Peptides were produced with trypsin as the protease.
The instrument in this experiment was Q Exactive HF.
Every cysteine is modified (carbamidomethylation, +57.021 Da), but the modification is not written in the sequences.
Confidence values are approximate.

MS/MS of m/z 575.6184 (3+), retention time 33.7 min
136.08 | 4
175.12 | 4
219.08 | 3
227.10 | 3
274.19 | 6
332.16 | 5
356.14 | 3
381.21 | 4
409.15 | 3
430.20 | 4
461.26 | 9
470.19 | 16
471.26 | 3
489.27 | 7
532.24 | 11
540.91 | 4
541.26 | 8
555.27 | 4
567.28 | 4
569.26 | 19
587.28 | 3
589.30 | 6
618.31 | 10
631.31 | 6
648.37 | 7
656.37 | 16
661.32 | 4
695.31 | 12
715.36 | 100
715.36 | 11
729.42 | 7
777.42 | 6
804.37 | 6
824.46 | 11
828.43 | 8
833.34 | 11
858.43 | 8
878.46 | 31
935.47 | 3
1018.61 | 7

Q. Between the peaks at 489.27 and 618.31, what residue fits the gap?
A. The observed gap, 129.04, agrees with the residue mass of glutamate (E), 129.04.

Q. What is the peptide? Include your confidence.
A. AM[+15.9949]LAEYTTIPEENVK
ID confidence: almost certain, 99%

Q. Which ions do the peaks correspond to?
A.
m/z 489.27: y4
m/z 618.31: y5
m/z 715.36: y6
m/z 219.08: b2
m/z 332.16: b3
m/z 532.24: b5
m/z 695.31: b6
m/z 471.26: y4-H2O
m/z 631.31: b6-CH4SO
m/z 136.08: imm Y
Probable co-eluting peptide: GLVTEAPVFSK, charge 2, m/z 574.32; its peaks: y3 381.21, y6 648.37, y7 777.42, y8 878.46